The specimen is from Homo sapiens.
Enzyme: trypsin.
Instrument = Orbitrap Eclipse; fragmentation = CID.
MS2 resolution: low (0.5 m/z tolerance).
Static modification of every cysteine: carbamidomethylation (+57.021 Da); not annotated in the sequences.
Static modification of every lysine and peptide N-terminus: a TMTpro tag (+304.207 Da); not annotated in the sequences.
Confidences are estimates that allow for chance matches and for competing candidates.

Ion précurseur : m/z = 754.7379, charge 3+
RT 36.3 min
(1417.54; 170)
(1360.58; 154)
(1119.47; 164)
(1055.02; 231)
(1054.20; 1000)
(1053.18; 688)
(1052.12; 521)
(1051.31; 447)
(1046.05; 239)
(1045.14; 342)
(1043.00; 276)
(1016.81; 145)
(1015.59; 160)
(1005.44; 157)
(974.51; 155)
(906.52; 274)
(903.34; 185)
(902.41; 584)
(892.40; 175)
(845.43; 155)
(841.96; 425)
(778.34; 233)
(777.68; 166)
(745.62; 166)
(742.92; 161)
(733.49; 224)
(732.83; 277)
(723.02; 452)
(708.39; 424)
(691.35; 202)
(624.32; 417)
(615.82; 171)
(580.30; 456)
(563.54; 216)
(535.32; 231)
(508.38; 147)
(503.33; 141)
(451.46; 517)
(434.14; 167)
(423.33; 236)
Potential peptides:
#1 TENENLNQIGHQEK: 99%
PTMs: only the fixed ones
Formula: C83[13C]14H158N24[15N]4O33
Error: +1.0 ppm
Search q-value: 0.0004
Precursor neutral mass: 2261.192 Da
Residues the ladder does not order: T1-E2, N3-E4
Fragment assignments: 451.46 is y(1), 580.30 is y(2), 708.39 is y(3), 845.43 is y(4), 423.33 is y(4)²⁺, 902.41 is y(5), 1015.59 is y(6), 508.38 is y(6)²⁺, 742.92 is y(10)²⁺, 535.32 is b(2), 778.34 is b(4), 892.40 is b(5), 1005.44 is b(6), 503.33 is b(6)²⁺, 1119.47 is b(7), 624.32 is b(8)²⁺, 1360.58 is b(9), 777.68 is b(11)²⁺, 841.96 is b(12)²⁺, 906.52 is b(13)²⁺, 691.35 is y(3)-NH3, 903.34 is y(5) iso1